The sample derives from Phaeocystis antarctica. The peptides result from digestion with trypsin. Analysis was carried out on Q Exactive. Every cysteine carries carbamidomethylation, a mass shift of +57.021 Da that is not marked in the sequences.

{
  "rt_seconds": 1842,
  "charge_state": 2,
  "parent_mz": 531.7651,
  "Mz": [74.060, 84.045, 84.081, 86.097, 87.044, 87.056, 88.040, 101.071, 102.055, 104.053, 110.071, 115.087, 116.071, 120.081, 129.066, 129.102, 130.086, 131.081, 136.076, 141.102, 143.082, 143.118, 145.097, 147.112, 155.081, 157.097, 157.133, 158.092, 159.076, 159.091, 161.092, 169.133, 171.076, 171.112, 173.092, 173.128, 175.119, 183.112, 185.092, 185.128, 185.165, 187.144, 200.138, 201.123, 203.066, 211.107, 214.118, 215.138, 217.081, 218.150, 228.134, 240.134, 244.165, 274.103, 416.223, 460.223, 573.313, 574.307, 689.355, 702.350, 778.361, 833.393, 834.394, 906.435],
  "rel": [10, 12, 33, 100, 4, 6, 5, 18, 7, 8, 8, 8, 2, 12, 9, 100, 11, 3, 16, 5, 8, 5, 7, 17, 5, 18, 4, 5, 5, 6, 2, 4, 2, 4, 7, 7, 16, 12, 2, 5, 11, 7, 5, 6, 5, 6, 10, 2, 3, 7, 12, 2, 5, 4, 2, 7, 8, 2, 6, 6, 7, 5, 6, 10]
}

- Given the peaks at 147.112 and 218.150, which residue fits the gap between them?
  Gap: 71.038 | Match: alanine (A) | Residue mass: 71.037

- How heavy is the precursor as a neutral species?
  Taking the proton mass 1.00728 off the m/z and then multiplying by 2 gives 1061.516 Da.

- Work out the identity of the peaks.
  y1 (147.11), y2 (218.15), y9 (906.44), b2 (157.10), b3 (214.12), y1-17 (130.09), y2-18 (200.14), y2-17 (201.12), a2 (129.10), immonium T (74.06), immonium K-17 (84.08), immonium D (88.04), immonium W (159.09)

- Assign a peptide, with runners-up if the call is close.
  1. GVGADTTGWAK: 0.99
Probable co-eluting peptide: LNMEINNGR (2+), giving y1 (175.12), b2 (228.13), y4 (460.22), y5 (573.31), y6 (702.35), y7 (833.39)